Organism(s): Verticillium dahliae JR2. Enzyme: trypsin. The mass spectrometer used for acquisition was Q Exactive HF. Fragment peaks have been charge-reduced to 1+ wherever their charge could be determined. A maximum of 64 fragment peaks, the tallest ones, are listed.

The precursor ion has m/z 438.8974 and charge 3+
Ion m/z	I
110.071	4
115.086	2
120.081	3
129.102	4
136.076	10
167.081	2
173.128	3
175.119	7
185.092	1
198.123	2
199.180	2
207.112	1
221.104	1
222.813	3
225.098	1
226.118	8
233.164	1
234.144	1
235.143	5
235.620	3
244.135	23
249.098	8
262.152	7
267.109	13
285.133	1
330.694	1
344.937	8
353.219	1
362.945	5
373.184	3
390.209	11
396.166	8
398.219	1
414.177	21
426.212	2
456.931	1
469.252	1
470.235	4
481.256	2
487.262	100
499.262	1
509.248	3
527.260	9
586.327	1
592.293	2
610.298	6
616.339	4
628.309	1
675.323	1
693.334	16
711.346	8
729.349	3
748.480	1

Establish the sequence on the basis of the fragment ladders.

Charge 3+ and m/z 438.8974 put the neutral mass of the precursor at 1313.670 Da.

y series (read from the C-terminus; start 19.018, water plus a proton):
y1 175.119: +156.101 = R
y2 262.152: +87.033 = S
y3 390.209: +128.057 = Q
y4 487.262: +97.053 = P
y5 586.327: +99.065 = V
Intact peptide (MH+) less the final y ion: 728.35 = a gap of unknown composition

We read the b series from the N-terminus, starting from a proton (1.007):
b2 267.109: +266.102 = a gap, perhaps E + H
b3 414.177: +147.068 = F
b4 527.260: +113.083 = L/I
b5 628.309: +101.049 = T

Given the precursor mass, the b ion at 628.309 and the y ion at 586.327 break bonds that are 101.05 apart: T

Together the steps give [266.102]FLTTVPQSR, with each open stretch written as its mass. L is written for L/I.

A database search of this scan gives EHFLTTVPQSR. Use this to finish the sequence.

The gap of 266.102 is EH, calculated 266.102.
Whole peptide: calculated 1313.673 Da, measured 1313.670.

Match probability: 99%
Fragment annotation: 110.07 (immonium H); 120.08 (immonium F); 175.12 (y1); 198.12 (int PQ-CO); 226.12 (int PQ); 235.62 (y4-NH3(2+)); 244.14 (y4(2+)); 249.10 (b2-H2O); 262.15 (y2); 267.11 (b2); 285.13 (int HF); 373.18 (y3-NH3); 390.21 (y3); 396.17 (b3-H2O); 398.22 (int HFL); 414.18 (b3); 469.25 (y4-H2O); 470.24 (y4-NH3); 487.26 (y4); 509.25 (b4-H2O); 527.26 (b4); 586.33 (y5); 610.30 (b5-H2O); 628.31 (b5); 711.35 (b6-H2O)